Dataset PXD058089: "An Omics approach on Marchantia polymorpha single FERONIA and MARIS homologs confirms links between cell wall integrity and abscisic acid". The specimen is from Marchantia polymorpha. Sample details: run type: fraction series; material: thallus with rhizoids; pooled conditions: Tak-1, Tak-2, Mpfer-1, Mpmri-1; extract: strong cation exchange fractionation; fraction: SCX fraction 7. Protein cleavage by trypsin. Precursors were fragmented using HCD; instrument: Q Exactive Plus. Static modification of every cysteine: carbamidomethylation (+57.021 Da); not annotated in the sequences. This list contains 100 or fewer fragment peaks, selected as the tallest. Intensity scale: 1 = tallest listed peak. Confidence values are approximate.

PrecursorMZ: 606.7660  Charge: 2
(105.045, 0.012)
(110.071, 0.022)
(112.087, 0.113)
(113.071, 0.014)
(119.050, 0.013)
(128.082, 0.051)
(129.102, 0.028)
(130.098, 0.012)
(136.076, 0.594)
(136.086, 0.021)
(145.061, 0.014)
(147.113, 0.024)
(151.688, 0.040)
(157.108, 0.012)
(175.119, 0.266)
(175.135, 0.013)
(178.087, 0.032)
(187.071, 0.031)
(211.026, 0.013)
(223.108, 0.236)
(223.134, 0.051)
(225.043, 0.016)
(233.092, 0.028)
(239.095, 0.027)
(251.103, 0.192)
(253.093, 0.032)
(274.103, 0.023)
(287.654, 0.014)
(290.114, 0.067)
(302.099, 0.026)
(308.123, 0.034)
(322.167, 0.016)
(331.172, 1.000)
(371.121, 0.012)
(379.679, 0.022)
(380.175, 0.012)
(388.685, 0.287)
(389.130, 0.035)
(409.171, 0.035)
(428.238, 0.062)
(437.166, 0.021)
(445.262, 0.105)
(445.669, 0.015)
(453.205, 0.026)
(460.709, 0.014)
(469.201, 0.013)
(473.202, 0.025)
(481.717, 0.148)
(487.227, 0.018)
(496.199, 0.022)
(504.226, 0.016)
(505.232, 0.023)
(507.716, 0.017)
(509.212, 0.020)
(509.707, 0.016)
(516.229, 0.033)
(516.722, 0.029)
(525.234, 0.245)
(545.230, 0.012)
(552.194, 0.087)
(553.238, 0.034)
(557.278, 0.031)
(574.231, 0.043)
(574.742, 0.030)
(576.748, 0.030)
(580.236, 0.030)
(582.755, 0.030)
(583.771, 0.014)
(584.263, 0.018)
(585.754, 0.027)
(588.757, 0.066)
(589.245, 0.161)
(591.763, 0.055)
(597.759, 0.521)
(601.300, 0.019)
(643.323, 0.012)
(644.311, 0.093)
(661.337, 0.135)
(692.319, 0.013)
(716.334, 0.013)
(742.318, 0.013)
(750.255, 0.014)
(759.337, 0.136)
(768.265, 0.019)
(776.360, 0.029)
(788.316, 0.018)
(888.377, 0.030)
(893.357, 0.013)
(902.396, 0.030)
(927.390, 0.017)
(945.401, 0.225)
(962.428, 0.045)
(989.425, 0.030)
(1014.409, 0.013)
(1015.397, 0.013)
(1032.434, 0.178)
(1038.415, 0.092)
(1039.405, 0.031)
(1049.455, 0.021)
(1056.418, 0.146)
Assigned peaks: y1 +R = 175.119, y3 +NR = 445.262, y5 +SE = 661.337, y5++ = 331.172, y6 +D = 776.360, y6++ = 388.685, y7++ +E = 453.205, y8 +G = 962.428, y8++ = 481.717, y9 +S = 1049.455, y9++ = 525.234, b2 +YS = 251.103, b3 +G = 308.123, b4 +E = 437.166, b5 +D = 552.194, b7 +SE = 768.265, b9 +NR = 1038.415, y1-H2O = 157.108, y3-NH3 = 428.238, y4-NH3 = 557.278, y5-H2O = 643.323, y5-NH3 = 644.311, y5-H2O++ = 322.167, y6-NH3 = 759.337, y6-H2O++ = 379.679, y6-NH3++ = 380.175, y7-NH3 = 888.377, y8-NH3 = 945.401, y8-NH3++ = 473.202, y9-NH3 = 1032.434, y9-H2O++ = 516.229, y9-NH3++ = 516.722, b2-H2O = 233.092, b3-H2O = 290.114, b7-H2O = 750.255, a2 = 223.108, a4 = 409.171, parent-H2O++ = 597.759, int(SG) = 145.061, int(GE) = 187.071, int(SGE) = 274.103, int(GED) = 302.099, int(SGED) = 389.130, int(SENR) = 487.227, imm R-NH3 = 112.087, imm Y = 136.076
Rank 1: YSGEDSENRR, 0.99
Mods: none
Theoretical neutral mass: 1211.5167 Da
Intensity explained: 78%
Cleavages seen: 7 of 9
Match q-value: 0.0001
Protein: Uncharacterized protein (AXG93_1998s1250, A0A176VPV7)
Residues: 436-445
Organism: Marchantia polymorpha
Precursor neutral mass: 1211.517 Da